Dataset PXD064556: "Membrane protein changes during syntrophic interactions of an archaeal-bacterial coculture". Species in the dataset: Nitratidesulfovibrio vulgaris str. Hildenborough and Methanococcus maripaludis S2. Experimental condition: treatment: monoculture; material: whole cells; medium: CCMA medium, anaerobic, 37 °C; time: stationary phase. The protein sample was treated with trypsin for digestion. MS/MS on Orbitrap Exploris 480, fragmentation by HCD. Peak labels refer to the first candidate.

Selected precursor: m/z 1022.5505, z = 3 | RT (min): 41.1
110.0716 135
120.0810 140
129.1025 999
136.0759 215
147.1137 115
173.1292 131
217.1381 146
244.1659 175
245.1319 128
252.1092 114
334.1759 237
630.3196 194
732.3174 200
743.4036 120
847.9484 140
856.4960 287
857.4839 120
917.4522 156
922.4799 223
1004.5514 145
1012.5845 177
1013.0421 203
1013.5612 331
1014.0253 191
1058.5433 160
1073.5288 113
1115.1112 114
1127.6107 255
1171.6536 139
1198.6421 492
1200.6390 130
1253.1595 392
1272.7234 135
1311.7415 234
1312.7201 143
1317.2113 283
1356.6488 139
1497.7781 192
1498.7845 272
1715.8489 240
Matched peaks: 147.1137 (y_1 +K), 1171.6536 (y_11), 1272.7234 (y_12 +T), 1058.5433 (y_19^2+), 1115.1112 (y_20^2+ +I), 1253.1595 (y_22^2+ +FE), 1317.2113 (y_23^2+ +K), 1497.7781 (y_26^2+ +VYV), 334.1759 (b_3 +AVY), 129.1025 (y_1-H2O), 120.0810 (immonium F), 136.0759 (immonium Y)
Interpretation: AVYVKFEISQELEEKTAEVVANAEKIK (prob. 0.90)
Modified residues: none
Chemical formula: C138H225N33O45
Theoretical neutral mass: 3064.6332 Da
Precursor mass error: -1.2 ppm
Source protein: Large ribosomal subunit protein eL8 (rpl7ae, P62426)
Protein positions: 2-28
Protein's organism: Methanococcus maripaludis
Neutral mass: 3064.630 Da
Stretches of unproven order: V2-Y3, F6-E7, S9-K15, A17-I26
Probably mixed in: MLETAGEIADGVLINASNPK (2+, m/z 1022.03): 244.1659 (y_2), 245.1319 (b_2), 630.3196 (y_6), 743.4036 (y_7), 856.4960 (y_8), 1012.5845 (y_10), 1127.6107 (y_11), 1198.6421 (y_12)